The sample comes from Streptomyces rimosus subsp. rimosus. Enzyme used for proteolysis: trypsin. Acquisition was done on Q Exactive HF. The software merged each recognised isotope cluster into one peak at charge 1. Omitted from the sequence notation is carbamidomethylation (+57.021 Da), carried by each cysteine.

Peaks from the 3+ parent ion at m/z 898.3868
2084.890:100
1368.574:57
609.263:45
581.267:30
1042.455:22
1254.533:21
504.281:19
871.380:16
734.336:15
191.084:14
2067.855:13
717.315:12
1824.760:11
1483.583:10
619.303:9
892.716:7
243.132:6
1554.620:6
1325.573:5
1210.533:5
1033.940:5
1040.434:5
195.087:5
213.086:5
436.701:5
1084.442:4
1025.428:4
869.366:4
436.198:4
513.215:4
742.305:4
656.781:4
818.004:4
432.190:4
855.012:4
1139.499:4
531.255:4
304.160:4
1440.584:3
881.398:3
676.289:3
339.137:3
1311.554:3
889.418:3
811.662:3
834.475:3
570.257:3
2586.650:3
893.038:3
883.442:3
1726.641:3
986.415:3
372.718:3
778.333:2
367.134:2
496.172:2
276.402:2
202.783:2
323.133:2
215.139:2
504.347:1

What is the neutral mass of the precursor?
Applying (m/z − 1.00728) × 3 yields 2692.139 Da.

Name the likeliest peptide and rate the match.
LEGDGHPYGNVADGGPDGNHDDTVER
Conf.: near certain

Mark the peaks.
195.087: int GH, 213.086: int PD, 215.139: a2, 243.132: b2, 304.160: y2, 367.134: int NHD, 432.190: int PYGN, 436.198: y7 2+, 436.701: y7 2+ isotope, 504.281: y4, 513.215: y9-NH3 2+, 531.255: int PYGNV, 570.257: b11 2+, 581.267: a6, 609.263: b6, 619.303: y5, 676.289: y13-NH3 2+, 717.315: y6-NH3, 734.336: y6, 742.305: y14 2+, 869.366: b8, 871.380: y7, 892.716: p-NH3 3+, 1025.428: y9-NH3, 1033.940: y20-H2O 2+, 1040.434: b10, 1042.455: y9, 1139.499: b11, 1210.533: b12, 1254.533: y11, 1311.554: y12, 1325.573: b13, 1368.574: y13, 1483.583: y14, 1554.620: y15, 1824.760: y18, 2067.855: y20-NH3, 2084.890: y20

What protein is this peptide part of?
Tricorn protease homolog (SRIMR7_24265, A0ABY3Z4S8), residues 155 to 180.

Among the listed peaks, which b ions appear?
b2, b6, b8, b10, b11, b12 and b13.

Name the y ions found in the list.
y2, y4, y5, y6, y7, y9, y11, y12, y13, y14, y15, y18 and y20.